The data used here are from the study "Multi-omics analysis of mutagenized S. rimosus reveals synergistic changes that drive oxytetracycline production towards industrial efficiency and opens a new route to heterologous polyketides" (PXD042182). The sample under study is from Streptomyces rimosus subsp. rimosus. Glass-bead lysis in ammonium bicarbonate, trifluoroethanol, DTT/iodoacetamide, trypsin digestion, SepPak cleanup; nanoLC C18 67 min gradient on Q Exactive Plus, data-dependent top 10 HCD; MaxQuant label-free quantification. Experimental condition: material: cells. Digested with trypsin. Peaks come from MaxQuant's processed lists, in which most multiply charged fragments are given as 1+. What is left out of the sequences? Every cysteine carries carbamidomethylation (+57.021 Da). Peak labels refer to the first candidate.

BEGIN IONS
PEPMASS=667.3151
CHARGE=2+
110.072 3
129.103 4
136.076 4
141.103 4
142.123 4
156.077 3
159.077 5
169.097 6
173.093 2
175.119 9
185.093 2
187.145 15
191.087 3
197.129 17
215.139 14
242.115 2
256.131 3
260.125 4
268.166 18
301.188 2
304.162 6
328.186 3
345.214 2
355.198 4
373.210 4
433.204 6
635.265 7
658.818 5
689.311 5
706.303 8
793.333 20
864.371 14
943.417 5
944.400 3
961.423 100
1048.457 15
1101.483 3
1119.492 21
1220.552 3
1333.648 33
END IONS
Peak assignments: 175.12 (y1) | 304.16 (y2) | 433.20 (y3) | 635.27 (y5) | 706.30 (y6) | 793.33 (y7) | 864.37 (y8) | 961.42 (y9) | 1048.46 (y10) | 1119.49 (y11) | 1220.55 (y12) | 215.14 (b2) | 373.21 (b4) | 943.42 (y9-H2O) | 944.40 (y9-NH3) | 1101.48 (y11-H2O) | 197.13 (b2-H2O) | 268.17 (b3-H2O) | 355.20 (b4-H2O) | 187.15 (a2) | 345.21 (a4) | 141.10 (int. PA-CO) | 159.08 (int. AS) | 169.10 (int. PA) | 173.09 (int. TA) | 185.09 (int. SP) | 242.12 (int. TAS-H2O) | 256.13 (int. ASP) | 260.13 (int. TAS)
Best candidate: LTASPASASDEER (0.99)
PTMs: none | Chemical formula: C53H88N16O24 | Theoretical neutral mass: 1332.6157 Da | Backbone bonds with an ion: 11 of 12 | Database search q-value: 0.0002 | Protein match: DUF7455 domain-containing protein (SRIMR7_10080, A0ABY3YWW0) | Protein's organism: Streptomyces rimosus | Precursor neutral mass: 1332.616 Da